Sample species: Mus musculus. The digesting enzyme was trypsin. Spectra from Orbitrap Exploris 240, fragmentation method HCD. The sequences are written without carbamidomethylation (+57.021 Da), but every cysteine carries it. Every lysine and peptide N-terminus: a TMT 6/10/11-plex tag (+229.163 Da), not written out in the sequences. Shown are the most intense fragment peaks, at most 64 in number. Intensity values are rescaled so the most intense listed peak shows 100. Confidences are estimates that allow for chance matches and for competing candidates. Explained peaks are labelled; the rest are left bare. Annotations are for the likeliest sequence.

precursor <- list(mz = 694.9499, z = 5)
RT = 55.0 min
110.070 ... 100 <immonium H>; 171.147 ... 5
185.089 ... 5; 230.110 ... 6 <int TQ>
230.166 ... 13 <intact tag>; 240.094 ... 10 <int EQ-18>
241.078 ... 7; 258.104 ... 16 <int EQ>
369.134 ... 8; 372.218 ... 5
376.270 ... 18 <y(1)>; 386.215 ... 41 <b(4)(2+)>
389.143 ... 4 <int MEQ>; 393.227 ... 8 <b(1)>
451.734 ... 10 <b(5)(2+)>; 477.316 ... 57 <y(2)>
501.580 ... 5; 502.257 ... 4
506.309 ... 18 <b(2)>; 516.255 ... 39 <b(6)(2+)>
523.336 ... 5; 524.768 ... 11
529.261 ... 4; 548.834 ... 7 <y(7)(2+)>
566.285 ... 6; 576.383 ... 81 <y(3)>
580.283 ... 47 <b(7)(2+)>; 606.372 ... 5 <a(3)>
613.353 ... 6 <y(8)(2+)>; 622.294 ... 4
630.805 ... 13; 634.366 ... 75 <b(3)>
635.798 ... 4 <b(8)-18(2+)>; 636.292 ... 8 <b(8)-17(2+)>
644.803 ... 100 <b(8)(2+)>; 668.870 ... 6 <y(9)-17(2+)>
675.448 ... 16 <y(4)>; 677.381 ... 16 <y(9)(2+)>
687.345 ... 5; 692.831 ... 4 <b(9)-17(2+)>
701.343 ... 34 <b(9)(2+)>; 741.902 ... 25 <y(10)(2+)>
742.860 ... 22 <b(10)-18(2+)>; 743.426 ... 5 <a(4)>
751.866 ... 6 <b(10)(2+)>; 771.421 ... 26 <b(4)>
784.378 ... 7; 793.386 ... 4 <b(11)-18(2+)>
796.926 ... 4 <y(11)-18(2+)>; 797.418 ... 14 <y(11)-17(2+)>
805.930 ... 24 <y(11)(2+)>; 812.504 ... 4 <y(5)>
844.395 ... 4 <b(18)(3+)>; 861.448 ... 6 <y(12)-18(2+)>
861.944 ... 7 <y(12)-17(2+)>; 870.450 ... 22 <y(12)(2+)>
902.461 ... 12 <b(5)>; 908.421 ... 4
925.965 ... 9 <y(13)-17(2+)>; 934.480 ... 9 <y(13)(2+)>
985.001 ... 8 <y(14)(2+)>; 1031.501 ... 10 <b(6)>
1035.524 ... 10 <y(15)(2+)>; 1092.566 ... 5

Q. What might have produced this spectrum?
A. YIQHMEQELTTQEQEQERQHVVTK
Confidence in the match: high, 99%
Lower-ranked matches: none found

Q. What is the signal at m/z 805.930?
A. That's y(11)(2+) at m/z 805.930, in other words the last 11 residues (QEQERQHVVTK), charge 2+.